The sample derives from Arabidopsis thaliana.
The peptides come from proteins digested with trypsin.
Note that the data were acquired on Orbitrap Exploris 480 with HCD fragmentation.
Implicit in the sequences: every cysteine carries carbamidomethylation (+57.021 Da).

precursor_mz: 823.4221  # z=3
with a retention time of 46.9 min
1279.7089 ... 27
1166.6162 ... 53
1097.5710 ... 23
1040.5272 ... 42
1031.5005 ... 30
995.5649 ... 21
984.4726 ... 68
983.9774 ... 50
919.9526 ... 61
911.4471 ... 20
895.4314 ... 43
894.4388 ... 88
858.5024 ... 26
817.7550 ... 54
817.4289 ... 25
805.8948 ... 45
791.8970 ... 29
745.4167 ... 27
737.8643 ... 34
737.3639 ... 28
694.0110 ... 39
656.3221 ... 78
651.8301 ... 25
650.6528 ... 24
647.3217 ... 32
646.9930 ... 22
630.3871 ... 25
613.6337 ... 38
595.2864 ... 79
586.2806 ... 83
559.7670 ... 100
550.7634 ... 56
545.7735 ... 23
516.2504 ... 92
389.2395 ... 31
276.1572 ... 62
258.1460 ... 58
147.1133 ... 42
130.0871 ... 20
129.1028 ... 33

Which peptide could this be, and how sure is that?
RYVSSATEHSAIGNHIDQLIEK [99%]

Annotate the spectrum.
y1-H2O (129.10); y1-NH3 (130.09); y1 (147.11); y2-H2O (258.15); y2 (276.16); y3 (389.24); b9++ (516.25); b10-H2O++ (550.76); b10++ (559.77); b11-H2O++ (586.28); b11++ (595.29); y5 (630.39); b6-NH3 (647.32); b12++ (651.83); b14++ (737.36); b14++ iso1 (737.86); y6 (745.42); b15++ (805.89); p-H2O+++ (817.43); p-NH3+++ (817.76); y7 (858.50); b8 (894.44); b17-NH3++ (911.45); b17++ (919.95); b18++ (983.98); b18++ iso1 (984.47); y8 (995.56); b9 (1031.50); b19++ (1040.53); y10 (1166.62); y11 (1279.71)

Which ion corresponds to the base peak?
You are looking at b10++ at m/z 559.7670, which corresponds to the first 10 residues (RYVSSATEHS), charge 2+.

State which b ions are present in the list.
b8, b9, b10, b11, b12, b14, b15, b17, b18 and b19.